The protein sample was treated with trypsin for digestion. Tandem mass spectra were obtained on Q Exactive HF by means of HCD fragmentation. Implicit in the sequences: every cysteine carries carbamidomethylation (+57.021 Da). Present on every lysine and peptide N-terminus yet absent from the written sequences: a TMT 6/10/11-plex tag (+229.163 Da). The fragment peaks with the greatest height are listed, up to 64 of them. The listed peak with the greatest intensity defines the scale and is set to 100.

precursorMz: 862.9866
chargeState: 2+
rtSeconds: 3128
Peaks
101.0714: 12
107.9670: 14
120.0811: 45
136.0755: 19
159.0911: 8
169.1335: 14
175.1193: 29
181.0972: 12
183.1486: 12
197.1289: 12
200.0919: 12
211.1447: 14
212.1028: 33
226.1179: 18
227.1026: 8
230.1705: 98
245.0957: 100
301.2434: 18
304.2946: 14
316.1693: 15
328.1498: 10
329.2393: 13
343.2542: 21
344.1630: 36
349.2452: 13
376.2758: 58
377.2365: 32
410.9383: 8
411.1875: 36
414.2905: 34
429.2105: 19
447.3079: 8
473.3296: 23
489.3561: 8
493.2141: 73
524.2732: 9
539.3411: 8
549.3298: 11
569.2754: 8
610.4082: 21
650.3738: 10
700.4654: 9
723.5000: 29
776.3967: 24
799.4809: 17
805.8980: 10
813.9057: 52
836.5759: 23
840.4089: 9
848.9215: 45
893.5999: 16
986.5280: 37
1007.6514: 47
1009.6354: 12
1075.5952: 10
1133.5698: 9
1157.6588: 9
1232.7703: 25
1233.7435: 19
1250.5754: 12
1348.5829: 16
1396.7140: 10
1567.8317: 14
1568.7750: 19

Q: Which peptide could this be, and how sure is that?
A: LAPVLLGNPQPM(ox)VM
Confidence: 0.95
Other candidates: nothing close

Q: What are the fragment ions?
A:
- 101.0714: imm Q
- 230.1705: cleaved tag
- 343.2542: b1+
- 344.1630: internal-PM(ox)V
- 414.2905: b2+
- 493.2141: y4+
- 569.2754: internal-PQPM(ox)V
- 610.4082: b4+
- 723.5000: b5+
- 836.5759: b6+
- 893.5999: b7+
- 1007.6514: b8+
- 1232.7703: b10+

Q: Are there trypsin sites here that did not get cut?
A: No.

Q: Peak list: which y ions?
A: y4.

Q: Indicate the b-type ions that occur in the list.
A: b1, b2, b4, b5, b6, b7, b8 and b10.